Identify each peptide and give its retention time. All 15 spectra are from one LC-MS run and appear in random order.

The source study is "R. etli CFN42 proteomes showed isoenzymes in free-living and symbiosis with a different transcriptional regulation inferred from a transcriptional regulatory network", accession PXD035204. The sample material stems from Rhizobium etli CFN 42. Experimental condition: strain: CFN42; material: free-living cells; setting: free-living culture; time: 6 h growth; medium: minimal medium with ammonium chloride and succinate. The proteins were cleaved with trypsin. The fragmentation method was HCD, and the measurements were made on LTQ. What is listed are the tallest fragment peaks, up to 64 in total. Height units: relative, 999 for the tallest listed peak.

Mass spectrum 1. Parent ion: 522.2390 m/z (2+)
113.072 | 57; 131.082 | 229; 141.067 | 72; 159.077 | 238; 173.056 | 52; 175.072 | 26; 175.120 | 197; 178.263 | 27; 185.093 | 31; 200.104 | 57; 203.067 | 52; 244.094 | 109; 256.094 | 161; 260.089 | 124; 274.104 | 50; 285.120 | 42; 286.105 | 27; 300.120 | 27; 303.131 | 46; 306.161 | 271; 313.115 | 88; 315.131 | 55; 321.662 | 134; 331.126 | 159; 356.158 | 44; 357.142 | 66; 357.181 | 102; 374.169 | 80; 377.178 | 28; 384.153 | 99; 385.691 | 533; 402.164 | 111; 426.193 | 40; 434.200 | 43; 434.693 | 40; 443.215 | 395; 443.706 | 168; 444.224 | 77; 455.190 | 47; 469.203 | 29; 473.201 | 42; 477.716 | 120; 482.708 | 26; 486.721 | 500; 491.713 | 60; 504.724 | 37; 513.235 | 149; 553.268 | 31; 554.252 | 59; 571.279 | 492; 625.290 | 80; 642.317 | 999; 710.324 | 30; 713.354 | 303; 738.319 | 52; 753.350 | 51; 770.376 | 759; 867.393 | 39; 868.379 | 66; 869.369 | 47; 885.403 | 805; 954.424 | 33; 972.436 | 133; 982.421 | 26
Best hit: ASDGAAQHMR
P(correct): 0.99
Fragment annotation:
* 131.082 = a2
* 141.067 = b2-H2O
* 159.077 = b2
* 173.056 = int(DG)
* 175.072 = int(SD-CO)
* 175.120 = y1
* 200.104 = int(AQ)
* 203.067 = int(SD)
* 244.094 = int(DGA)
* 256.094 = b3-H2O
* 260.089 = int(SDG)
* 274.104 = b3
* 303.131 = a4
* 306.161 = y2
* 313.115 = b4-H2O
* 315.131 = int(DGAA)
* 321.662 = y5²⁺
* 331.126 = b4
* 357.181 = y6²⁺
* 374.169 = a5
* 377.178 = y7-NH3²⁺
* 384.153 = b5-H2O
* 385.691 = y7²⁺
* 402.164 = b5
* 426.193 = y3-NH3
* 434.200 = y8-H2O²⁺
* 434.693 = y8-NH3²⁺
* 443.215 = y3
* 455.190 = b6-H2O
* 473.201 = b6
* 477.716 = y9-H2O²⁺
* 486.721 = y9²⁺
* 513.235 = parent-H2O²⁺
* 553.268 = y4-H2O
* 554.252 = y4-NH3
* 571.279 = y4
* 625.290 = y5-NH3
* 642.317 = y5
* 710.324 = a8
* 713.354 = y6
* 738.319 = b8
* 753.350 = y7-NH3
* 770.376 = y7
* 867.393 = y8-H2O
* 868.379 = y8-NH3
* 885.403 = y8
* 954.424 = y9-H2O
* 972.436 = y9
Eluted at 26.6 min

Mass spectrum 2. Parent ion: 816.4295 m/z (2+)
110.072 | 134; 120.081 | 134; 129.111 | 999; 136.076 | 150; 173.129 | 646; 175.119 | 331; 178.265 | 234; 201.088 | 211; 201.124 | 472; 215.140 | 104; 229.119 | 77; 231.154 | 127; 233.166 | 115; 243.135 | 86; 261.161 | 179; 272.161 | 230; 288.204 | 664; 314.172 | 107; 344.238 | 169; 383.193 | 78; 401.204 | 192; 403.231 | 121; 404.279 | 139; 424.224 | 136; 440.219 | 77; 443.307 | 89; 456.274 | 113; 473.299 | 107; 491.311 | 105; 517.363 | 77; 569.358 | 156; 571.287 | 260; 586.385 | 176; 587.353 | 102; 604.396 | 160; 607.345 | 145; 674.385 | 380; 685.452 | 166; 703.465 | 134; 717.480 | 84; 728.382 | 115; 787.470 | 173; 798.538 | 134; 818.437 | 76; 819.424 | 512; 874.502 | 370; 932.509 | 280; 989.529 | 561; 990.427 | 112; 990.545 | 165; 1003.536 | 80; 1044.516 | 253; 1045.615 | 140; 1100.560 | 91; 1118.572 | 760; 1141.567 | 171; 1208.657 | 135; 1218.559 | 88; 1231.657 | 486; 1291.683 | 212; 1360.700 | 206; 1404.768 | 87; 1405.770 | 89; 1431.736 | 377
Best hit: TVAELEDSLSALDIR
P(correct): 0.99
Fragment annotation:
* 173.129 = a2
* 175.119 = y1
* 201.088 = int(AE)
* 201.124 = b2
* 215.140 = int(EL-CO)
* 229.119 = int(LD)
* 243.135 = int(EL)
* 272.161 = b3
* 288.204 = y2
* 314.172 = int(AEL)
* 383.193 = b4-H2O
* 401.204 = b4
* 403.231 = y3
* 587.353 = y5
* 674.385 = y6
* 787.470 = y7
* 874.502 = y8
* 989.529 = y9
* 1100.560 = y10-H2O
* 1118.572 = y10
* 1231.657 = y11
* 1360.700 = y12
* 1431.736 = y13
Eluted at 161.4 min

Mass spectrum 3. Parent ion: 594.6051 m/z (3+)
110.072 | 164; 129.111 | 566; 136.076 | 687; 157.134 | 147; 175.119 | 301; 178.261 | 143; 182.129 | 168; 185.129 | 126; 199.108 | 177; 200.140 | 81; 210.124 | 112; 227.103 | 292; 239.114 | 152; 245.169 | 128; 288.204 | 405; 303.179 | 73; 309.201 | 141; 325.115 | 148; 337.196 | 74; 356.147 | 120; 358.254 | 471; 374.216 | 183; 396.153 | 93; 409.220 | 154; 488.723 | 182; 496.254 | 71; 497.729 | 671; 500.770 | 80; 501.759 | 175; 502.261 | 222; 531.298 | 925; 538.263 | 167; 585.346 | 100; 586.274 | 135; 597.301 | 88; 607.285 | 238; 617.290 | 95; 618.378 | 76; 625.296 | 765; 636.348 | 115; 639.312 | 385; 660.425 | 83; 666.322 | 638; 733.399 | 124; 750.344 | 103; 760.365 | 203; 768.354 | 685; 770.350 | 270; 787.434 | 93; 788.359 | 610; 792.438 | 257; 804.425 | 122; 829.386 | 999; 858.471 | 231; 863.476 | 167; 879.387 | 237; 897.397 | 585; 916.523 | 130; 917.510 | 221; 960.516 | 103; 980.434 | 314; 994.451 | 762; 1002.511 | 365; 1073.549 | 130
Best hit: HTISGEYPEETESFR
P(correct): 0.99
Fragment annotation:
* 110.072 = Imm-H
* 136.076 = Imm-Y
* 175.119 = y1
* 199.108 = int(PE-CO)
* 227.103 = int(PE)
* 239.114 = b2
* 356.147 = int(PEE)
* 409.220 = y3
* 488.723 = y8-H2O²⁺
* 496.254 = b5
* 497.729 = y8²⁺
* 538.263 = y4
* 597.301 = a6
* 607.285 = b6-H2O
* 625.296 = b6
* 639.312 = y5
* 750.344 = y6-H2O
* 760.365 = a7
* 768.354 = y6
* 770.350 = b7-H2O
* 788.359 = b7
* 879.387 = y7-H2O
* 897.397 = y7
* 994.451 = y8
Eluted at 71.3 min

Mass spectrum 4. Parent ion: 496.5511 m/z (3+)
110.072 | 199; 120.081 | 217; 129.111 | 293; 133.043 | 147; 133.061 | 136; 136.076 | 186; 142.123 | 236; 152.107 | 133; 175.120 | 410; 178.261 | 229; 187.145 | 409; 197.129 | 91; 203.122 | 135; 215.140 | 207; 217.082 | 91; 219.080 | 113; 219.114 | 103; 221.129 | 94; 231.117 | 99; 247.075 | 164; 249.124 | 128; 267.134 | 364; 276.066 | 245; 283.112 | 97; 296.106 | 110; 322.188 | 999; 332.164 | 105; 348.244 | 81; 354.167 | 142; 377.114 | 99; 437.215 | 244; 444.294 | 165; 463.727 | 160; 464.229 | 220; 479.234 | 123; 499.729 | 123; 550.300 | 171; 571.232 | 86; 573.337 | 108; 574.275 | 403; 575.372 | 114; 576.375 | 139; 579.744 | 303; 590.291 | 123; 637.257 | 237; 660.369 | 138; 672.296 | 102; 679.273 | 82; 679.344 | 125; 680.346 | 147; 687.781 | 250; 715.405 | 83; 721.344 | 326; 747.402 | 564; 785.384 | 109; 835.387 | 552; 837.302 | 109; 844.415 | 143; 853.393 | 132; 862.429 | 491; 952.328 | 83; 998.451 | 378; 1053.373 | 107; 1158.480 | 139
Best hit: LTDC(+57.02)YNFHDFR
P(correct): 0.99
Fragment annotation:
* 110.072 = Imm-H
* 120.081 = Imm-F
* 133.043 = Imm-C(cam)
* 136.076 = Imm-Y
* 175.120 = y1
* 187.145 = a2
* 197.129 = b2-H2O
* 215.140 = b2
* 217.082 = int(TD)
* 219.114 = y3²⁺
* 276.066 = int(DC(+57.02))
* 322.188 = y2
* 377.114 = int(TDC(+57.02))
* 437.215 = y3
* 499.729 = y7²⁺
* 571.232 = y8-NH3²⁺
* 574.275 = y4
* 579.744 = y8²⁺
* 637.257 = y9²⁺
* 679.273 = y10-NH3²⁺
* 687.781 = y10²⁺
* 721.344 = y5
* 835.387 = y6
* 998.451 = y7
* 1158.480 = y8
Eluted at 88.1 min

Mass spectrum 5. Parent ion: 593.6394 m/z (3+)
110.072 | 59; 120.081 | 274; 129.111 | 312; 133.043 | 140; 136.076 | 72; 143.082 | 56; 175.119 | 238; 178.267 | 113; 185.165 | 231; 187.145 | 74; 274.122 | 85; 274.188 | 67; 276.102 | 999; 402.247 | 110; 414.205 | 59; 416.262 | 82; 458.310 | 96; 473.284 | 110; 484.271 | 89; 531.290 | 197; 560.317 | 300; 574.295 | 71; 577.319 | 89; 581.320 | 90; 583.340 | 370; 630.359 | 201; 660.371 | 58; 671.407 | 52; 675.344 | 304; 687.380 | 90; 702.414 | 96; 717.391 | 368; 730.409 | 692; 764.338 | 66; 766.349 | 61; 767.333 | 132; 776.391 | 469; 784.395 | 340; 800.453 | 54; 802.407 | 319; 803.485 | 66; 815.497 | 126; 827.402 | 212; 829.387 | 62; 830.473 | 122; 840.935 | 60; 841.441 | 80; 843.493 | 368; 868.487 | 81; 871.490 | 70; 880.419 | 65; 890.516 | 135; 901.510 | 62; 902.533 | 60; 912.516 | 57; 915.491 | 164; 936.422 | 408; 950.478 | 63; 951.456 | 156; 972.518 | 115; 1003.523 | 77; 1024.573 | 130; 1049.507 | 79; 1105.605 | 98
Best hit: RPVMVFLC(+57.02)TDSAQVR
P(correct): 0.99
Fragment annotation:
* 120.081 = Imm-F
* 133.043 = Imm-C(cam)
* 175.119 = y1
* 274.188 = y2
* 402.247 = y3
* 473.284 = y4
* 484.271 = b4
* 560.317 = y5
* 583.340 = b5
* 675.344 = y6
* 702.414 = a6
* 730.409 = b6
* 776.391 = y7
* 815.497 = a7
* 843.493 = b7
* 936.422 = y8
* 1003.523 = b8
* 1049.507 = y9
Eluted at 108.1 min

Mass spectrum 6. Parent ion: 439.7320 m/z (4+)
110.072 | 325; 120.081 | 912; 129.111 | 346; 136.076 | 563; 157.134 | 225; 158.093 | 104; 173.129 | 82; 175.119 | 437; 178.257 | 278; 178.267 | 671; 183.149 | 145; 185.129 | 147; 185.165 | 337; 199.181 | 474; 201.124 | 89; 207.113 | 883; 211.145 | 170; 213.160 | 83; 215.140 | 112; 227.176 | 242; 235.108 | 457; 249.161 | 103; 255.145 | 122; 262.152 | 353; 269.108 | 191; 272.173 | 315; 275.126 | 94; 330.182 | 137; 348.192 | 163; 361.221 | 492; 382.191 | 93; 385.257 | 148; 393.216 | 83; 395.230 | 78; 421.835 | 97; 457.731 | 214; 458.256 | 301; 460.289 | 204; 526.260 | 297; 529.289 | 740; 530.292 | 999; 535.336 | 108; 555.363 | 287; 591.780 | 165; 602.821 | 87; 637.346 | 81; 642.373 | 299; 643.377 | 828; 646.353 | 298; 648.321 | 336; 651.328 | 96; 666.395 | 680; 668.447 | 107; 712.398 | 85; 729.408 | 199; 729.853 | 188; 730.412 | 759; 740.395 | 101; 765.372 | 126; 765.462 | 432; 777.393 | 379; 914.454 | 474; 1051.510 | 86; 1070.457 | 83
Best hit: LLAYLMHHMGEVVSR
P(correct): 0.99
Fragment annotation:
* 110.072 = Imm-H
* 136.076 = Imm-Y
* 158.093 = y1-NH3
* 175.119 = y1
* 199.181 = a2
* 227.176 = b2
* 262.152 = y2
* 361.221 = y3
* 382.191 = int(LMH)
* 457.731 = y8²⁺
* 460.289 = y4
* 526.260 = y9²⁺
* 591.780 = y10²⁺
* 646.353 = y6
* 648.321 = y11²⁺
* 729.853 = y12²⁺
* 765.372 = y13²⁺
* 777.393 = y7
* 914.454 = y8
* 1051.510 = y9
Likely interfering peptide: FSIAWPR (2+, m/z 438.74): b2 235.108, y2 272.173, b3 348.192, y4 529.289, y5 642.373, y6 729.408
Eluted at 122.5 min

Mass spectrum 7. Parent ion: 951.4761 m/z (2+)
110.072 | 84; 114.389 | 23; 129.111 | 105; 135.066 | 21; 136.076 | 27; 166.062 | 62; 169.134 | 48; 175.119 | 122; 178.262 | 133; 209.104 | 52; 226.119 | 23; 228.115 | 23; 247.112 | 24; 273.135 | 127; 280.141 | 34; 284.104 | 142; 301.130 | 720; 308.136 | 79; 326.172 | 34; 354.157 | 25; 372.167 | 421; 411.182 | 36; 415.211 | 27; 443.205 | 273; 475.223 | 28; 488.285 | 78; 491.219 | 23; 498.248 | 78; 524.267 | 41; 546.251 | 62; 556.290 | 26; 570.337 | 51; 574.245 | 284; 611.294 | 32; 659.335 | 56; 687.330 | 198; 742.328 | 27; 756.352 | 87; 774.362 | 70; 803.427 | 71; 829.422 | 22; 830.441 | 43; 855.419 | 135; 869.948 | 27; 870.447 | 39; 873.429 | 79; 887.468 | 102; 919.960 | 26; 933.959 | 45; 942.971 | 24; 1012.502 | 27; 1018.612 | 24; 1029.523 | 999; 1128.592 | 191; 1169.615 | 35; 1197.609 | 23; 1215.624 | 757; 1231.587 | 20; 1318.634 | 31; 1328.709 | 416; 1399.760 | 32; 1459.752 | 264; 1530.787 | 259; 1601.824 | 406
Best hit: YHAAMISVPESVEAIER
P(correct): 0.99
Fragment annotation:
* 110.072 = Imm-H
* 136.076 = Imm-Y
* 175.119 = y1
* 209.104 = int(HA)
* 273.135 = a2
* 280.141 = int(HAA)
* 301.130 = b2
* 326.172 = int(VPE)
* 354.157 = b3-H2O
* 372.167 = b3
* 411.182 = int(HAAM)
* 415.211 = a4
* 443.205 = b4
* 488.285 = y4
* 546.251 = a5
* 556.290 = y10-NH3²⁺
* 574.245 = b5
* 659.335 = a6
* 687.330 = b6
* 756.352 = b7-H2O
* 774.362 = b7
* 803.427 = y7
* 855.419 = b8-H2O
* 869.948 = y16²⁺
* 870.447 = y16²⁺ M+1
* 873.429 = b8
* 942.971 = parent-NH3²⁺
* 1012.502 = y9-NH3
* 1029.523 = y9
* 1128.592 = y10
* 1197.609 = y11-H2O
* 1215.624 = y11
* 1328.709 = y12
* 1459.752 = y13
* 1530.787 = y14
* 1601.824 = y15
Eluted at 122.0 min

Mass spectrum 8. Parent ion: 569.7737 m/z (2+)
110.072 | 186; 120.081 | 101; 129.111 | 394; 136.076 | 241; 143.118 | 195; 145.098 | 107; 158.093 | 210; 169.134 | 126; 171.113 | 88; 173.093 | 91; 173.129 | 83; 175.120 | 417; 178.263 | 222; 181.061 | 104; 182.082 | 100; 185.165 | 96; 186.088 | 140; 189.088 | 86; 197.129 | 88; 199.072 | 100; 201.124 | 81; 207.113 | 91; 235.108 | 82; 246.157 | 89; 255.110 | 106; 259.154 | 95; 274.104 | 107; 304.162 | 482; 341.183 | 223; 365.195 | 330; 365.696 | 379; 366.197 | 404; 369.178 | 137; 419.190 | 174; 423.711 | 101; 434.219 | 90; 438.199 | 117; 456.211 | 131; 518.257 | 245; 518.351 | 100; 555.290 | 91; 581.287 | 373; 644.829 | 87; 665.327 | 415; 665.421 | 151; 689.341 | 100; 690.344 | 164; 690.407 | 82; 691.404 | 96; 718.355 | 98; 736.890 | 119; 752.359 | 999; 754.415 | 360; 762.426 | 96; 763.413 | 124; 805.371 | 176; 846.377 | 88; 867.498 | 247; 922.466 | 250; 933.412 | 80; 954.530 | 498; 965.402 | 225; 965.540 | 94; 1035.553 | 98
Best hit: ESGLSFVDER
P(correct): 0.99
Fragment annotation:
* 120.081 = Imm-F
* 158.093 = y1-NH3
* 175.120 = y1
* 189.088 = a2
* 199.072 = b2-H2O
* 274.104 = b3
* 304.162 = y2
* 369.178 = b4-H2O
* 419.190 = y3
* 456.211 = b5-H2O
* 518.257 = y4
* 665.327 = y5
* 752.359 = y6
* 922.466 = y8
Eluted at 89.5 min

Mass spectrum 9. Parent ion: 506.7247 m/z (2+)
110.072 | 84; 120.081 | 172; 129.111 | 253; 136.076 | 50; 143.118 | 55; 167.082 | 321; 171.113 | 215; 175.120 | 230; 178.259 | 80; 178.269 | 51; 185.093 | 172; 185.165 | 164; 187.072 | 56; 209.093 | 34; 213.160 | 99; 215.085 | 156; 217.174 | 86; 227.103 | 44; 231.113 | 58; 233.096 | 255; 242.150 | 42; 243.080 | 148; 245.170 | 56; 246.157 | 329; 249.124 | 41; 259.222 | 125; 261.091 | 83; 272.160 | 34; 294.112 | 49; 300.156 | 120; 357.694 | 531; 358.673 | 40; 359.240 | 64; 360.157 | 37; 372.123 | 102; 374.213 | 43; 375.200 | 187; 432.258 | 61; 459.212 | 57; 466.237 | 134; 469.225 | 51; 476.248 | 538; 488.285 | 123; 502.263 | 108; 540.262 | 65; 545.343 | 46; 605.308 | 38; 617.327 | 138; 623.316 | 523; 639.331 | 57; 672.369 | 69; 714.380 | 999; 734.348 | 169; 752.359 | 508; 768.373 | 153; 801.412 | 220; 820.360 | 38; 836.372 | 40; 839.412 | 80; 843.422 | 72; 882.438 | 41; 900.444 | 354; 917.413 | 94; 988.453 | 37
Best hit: EMEFTEAR
P(correct): 0.99
Fragment annotation:
* 120.081 = Imm-F
* 175.120 = y1
* 233.096 = a2
* 243.080 = b2-H2O
* 246.157 = y2
* 261.091 = b2
* 372.123 = b3-H2O
* 375.200 = y3
* 476.248 = y4
* 605.308 = y5-H2O
* 623.316 = y5
* 734.348 = y6-H2O
* 752.359 = y6
Eluted at 60.0 min

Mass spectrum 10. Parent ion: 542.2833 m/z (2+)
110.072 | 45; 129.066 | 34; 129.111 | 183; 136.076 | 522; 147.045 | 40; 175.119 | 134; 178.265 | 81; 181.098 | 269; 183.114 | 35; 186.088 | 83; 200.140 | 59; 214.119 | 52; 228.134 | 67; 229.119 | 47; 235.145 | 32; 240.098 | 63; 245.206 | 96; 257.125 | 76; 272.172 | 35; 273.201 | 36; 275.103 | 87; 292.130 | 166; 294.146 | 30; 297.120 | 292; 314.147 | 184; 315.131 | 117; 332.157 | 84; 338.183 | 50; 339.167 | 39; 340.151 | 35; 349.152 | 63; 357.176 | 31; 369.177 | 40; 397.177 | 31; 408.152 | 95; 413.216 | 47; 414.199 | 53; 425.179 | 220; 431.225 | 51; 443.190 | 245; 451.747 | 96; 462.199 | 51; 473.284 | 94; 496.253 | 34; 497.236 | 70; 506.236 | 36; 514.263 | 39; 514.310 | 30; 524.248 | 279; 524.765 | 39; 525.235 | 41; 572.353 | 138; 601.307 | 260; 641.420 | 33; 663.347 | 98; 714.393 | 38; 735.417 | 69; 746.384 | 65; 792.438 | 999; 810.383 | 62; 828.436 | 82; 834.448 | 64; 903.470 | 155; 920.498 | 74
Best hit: YQGYVNALR
P(correct): 0.99
Fragment annotation:
* 136.076 = Imm-Y
* 175.119 = y1
* 275.103 = b2-NH3
* 292.130 = b2
* 349.152 = b3
* 473.284 = y4
* 572.353 = y5
* 735.417 = y6
* 792.438 = y7
* 903.470 = y8-NH3
* 920.498 = y8
Eluted at 71.6 min

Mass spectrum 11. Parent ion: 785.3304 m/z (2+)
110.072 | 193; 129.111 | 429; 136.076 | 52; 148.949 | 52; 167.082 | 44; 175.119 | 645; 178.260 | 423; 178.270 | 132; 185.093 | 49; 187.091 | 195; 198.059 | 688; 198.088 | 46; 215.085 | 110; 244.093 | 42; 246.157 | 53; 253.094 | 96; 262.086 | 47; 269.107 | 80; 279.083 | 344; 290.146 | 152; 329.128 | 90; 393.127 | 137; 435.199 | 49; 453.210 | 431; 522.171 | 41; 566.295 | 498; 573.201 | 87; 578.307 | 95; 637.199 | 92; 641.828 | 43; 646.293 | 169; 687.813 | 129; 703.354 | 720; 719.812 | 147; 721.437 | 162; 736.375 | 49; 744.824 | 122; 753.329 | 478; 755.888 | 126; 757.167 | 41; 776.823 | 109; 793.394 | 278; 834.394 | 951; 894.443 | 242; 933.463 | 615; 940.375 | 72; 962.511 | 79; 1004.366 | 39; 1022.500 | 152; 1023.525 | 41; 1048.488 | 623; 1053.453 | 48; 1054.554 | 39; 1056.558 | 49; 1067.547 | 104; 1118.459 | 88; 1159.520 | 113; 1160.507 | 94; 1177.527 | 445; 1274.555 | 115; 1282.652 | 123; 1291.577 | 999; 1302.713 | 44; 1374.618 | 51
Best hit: MM(+15.99)NEDVMHLYDR
P(correct): 0.90
Also possible: M(+15.99)MNEDVMHLYDR (0.05)
Positional isomers that this scan does not fully resolve.
Fragment annotation (best match):
* 110.072 = Imm-H
* 136.076 = Imm-Y
* 175.119 = y1
* 215.085 = b2-CH4SO
* 244.093 = int(NE)
* 262.086 = int(M(+15.99)N)
* 269.107 = int(MH)
* 279.083 = b2
* 290.146 = y2
* 329.128 = b3-CH4SO
* 393.127 = b3
* 435.199 = y3-H2O
* 453.210 = y3
* 522.171 = b4
* 566.295 = y4
* 573.201 = b5-CH4SO
* 637.199 = b5
* 646.293 = y10²⁺
* 687.813 = y11-CH4SO²⁺
* 703.354 = y5
* 719.812 = y11²⁺
* 753.329 = parent-CH4SO²⁺
* 776.823 = parent-NH3²⁺
* 834.394 = y6
* 933.463 = y7
* 1004.366 = b8
* 1048.488 = y8
* 1053.453 = b9-CH4SO
* 1159.520 = y9-H2O
* 1160.507 = y9-NH3
* 1177.527 = y9
* 1274.555 = y10-NH3
* 1291.577 = y10
* 1374.618 = y11-CH4SO
Eluted at 88.1 min

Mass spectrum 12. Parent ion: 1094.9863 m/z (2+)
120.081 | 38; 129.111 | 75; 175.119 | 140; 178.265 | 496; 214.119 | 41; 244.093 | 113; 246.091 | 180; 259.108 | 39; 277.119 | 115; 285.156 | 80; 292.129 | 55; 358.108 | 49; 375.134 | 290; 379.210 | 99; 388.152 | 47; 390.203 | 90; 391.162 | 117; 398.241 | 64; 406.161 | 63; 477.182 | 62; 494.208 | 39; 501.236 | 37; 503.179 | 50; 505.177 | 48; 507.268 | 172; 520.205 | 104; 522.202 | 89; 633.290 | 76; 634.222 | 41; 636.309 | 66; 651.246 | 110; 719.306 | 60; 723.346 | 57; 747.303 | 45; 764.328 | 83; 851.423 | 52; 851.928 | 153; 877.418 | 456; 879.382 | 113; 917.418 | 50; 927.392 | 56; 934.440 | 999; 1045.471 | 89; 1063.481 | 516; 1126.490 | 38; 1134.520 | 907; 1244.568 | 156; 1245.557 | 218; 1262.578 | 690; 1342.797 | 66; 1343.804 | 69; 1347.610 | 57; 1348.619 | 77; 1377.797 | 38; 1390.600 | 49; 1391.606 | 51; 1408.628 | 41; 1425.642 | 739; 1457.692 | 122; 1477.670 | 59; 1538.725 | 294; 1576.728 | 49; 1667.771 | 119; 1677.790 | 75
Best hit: MNEFELYQAEGPGSEQGFR
P(correct): 0.99
Fragment annotation:
* 120.081 = Imm-F
* 175.119 = y1
* 244.093 = int(NE)
* 246.091 = b2
* 259.108 = int(EF-H2O)
* 277.119 = int(EF)
* 292.129 = int(YQ)
* 358.108 = b3-NH3
* 375.134 = b3
* 379.210 = y3
* 388.152 = int(EFE-H2O)
* 390.203 = int(FEL)
* 391.162 = int(NEF)
* 406.161 = int(EFE)
* 494.208 = a4
* 505.177 = b4-NH3
* 507.268 = y4
* 520.205 = int(NEFE)
* 522.202 = b4
* 634.222 = b5-NH3
* 636.309 = y5
* 651.246 = b5
* 723.346 = y6
* 747.303 = b6-NH3
* 764.328 = b6
* 877.418 = y8
* 917.418 = y9-NH3
* 927.392 = b7
* 934.440 = y9
* 1045.471 = y10-H2O
* 1063.481 = y10
* 1126.490 = b9
* 1134.520 = y11
* 1244.568 = y12-H2O
* 1245.557 = y12-NH3
* 1262.578 = y12
* 1391.606 = b12-H2O
* 1408.628 = y13-NH3
* 1425.642 = y13
* 1538.725 = y14
* 1667.771 = y15
Eluted at 135.3 min

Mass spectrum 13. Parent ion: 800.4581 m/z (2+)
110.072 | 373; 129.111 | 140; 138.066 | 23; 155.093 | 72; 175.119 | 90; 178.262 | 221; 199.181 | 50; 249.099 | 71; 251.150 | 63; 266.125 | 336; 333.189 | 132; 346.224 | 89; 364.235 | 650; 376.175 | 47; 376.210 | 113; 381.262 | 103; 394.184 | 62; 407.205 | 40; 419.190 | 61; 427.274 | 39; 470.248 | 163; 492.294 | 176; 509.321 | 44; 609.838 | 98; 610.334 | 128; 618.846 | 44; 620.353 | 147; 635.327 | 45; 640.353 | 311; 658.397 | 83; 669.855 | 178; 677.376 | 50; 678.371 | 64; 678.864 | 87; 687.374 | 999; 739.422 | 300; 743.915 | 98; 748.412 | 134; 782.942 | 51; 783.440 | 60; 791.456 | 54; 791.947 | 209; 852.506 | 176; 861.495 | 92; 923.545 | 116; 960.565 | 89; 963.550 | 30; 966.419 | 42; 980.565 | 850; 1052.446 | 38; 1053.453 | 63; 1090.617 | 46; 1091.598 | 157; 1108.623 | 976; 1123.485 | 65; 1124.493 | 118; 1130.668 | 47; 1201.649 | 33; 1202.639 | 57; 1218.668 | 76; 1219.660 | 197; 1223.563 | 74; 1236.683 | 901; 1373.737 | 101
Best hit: LLHQQGAIVGLHGTR
P(correct): 0.99
Fragment annotation:
* 110.072 = Imm-H
* 175.119 = y1
* 199.181 = a2
* 251.150 = int(LH)
* 266.125 = int(HQ)
* 333.189 = y3
* 346.224 = b3-H2O
* 364.235 = b3
* 394.184 = int(HQQ)
* 470.248 = y4
* 492.294 = b4
* 609.838 = y12-H2O²⁺
* 610.334 = y12-NH3²⁺
* 618.846 = y12²⁺
* 620.353 = b5
* 640.353 = y6
* 677.376 = b6
* 678.371 = y13-H2O²⁺
* 678.864 = y13-NH3²⁺
* 687.374 = y13²⁺
* 739.422 = y7
* 743.915 = y14²⁺
* 748.412 = b7
* 791.456 = parent-H2O²⁺
* 791.947 = parent-NH3²⁺
* 852.506 = y8
* 861.495 = b8
* 923.545 = y9
* 960.565 = b9
* 980.565 = y10
* 1090.617 = y11-H2O
* 1091.598 = y11-NH3
* 1108.623 = y11
* 1130.668 = b11
* 1218.668 = y12-H2O
* 1219.660 = y12-NH3
* 1236.683 = y12
* 1373.737 = y13
Eluted at 57.6 min

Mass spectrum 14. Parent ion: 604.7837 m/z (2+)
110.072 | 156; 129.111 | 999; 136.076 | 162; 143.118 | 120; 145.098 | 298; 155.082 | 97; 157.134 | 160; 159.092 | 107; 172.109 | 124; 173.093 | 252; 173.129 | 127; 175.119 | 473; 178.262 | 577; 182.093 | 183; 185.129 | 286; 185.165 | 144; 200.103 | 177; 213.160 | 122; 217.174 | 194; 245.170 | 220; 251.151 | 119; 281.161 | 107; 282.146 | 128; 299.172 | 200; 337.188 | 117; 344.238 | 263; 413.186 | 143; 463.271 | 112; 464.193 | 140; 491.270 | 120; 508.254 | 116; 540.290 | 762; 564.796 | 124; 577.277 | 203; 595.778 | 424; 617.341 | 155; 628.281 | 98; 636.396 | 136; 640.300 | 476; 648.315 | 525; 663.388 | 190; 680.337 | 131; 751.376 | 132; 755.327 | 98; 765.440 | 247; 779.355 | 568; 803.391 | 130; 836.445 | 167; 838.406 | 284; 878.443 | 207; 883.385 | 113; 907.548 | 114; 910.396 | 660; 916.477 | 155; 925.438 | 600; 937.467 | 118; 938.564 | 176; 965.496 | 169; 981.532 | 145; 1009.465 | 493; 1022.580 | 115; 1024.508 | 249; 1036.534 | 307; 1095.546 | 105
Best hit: QAVMMAIC(+57.02)ER
P(correct): 0.99
Fragment annotation:
* 172.109 = a2
* 175.119 = y1
* 182.093 = b2-H2O
* 200.103 = b2
* 281.161 = b3-H2O
* 282.146 = b3-NH3
* 299.172 = b3
* 413.186 = b4-NH3
* 464.193 = y3
* 577.277 = y4
* 595.778 = parent-H2O²⁺
* 648.315 = y5
* 779.355 = y6
* 910.396 = y7
* 1009.465 = y8
Eluted at 86.4 min

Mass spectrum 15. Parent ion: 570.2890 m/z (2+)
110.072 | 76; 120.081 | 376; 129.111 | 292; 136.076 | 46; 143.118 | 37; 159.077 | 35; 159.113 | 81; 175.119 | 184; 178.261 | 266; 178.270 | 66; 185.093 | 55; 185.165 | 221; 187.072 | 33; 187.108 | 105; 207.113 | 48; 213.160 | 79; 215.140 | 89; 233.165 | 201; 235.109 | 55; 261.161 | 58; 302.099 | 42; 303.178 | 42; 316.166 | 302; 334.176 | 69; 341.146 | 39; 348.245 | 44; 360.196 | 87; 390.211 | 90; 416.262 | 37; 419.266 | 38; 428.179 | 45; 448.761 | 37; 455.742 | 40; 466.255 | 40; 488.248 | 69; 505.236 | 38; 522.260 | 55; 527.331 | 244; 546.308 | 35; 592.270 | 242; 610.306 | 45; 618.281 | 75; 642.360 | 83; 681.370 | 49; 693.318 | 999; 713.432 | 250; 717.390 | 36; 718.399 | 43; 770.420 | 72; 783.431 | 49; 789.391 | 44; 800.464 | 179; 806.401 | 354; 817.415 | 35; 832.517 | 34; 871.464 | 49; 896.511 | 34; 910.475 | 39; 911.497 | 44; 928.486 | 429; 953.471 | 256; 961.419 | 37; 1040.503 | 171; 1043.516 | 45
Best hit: VSFITSDNTR
P(correct): 0.99
Fragment annotation:
* 120.081 = Imm-F
* 159.113 = a2
* 175.119 = y1
* 187.108 = b2
* 207.113 = int(SF-CO)
* 215.140 = int(IT)
* 233.165 = int(FI-CO)
* 235.109 = int(SF)
* 261.161 = int(FI)
* 316.166 = b3-H2O
* 334.176 = b3
* 390.211 = y3
* 505.236 = y4
* 592.270 = y5
* 693.318 = y6
* 806.401 = y7
* 953.471 = y8
* 1040.503 = y9
Eluted at 68.6 min